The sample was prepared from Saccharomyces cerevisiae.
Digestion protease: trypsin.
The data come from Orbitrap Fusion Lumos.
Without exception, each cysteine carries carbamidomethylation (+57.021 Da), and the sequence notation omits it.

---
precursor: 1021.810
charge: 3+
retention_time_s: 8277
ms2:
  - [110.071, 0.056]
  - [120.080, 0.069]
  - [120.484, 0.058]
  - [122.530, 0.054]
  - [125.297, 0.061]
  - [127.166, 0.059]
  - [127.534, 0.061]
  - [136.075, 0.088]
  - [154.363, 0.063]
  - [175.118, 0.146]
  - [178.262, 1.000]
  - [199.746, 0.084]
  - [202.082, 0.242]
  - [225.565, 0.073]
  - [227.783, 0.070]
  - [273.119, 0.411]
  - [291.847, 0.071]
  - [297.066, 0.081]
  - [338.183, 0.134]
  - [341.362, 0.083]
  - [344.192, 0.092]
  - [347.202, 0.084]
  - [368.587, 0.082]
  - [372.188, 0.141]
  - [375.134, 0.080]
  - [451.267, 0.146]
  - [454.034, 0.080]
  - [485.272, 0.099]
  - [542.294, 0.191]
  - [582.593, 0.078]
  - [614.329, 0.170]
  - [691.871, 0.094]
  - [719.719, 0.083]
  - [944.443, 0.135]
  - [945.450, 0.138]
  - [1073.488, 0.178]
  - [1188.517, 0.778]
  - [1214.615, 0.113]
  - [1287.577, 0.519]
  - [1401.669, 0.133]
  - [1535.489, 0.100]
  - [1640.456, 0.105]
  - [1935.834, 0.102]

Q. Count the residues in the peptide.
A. 27 residues.

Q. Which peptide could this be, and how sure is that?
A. SNAVLGLGDMAVCFNNLVDENTDYLYR
Confidence in the match: 99%

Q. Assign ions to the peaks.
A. 120.080 is F immonium, 136.075 is Y immonium, 175.118 is y1, 202.082 is b2, 273.119 is b3, 338.183 is y2, 344.192 is a4, 372.188 is b4, 375.134 is int GDMA, 451.267 is y3, 485.272 is b5, 542.294 is b6, 614.329 is y4, 944.443 is y7, 945.450 is y7 iso1, 1073.488 is y8, 1188.517 is y9, 1287.577 is y10, 1935.834 is y15

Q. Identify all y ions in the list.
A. y1, y2, y3, y4, y7, y8, y9, y10 and y15.

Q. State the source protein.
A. Condensin complex subunit 1 (YCS4, Q06156), residues 995 to 1021.

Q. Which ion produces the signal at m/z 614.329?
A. m/z 614.329 is y4: the last 4 residues (YLYR), charge 1+.

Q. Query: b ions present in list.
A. b2, b3, b4, b5 and b6.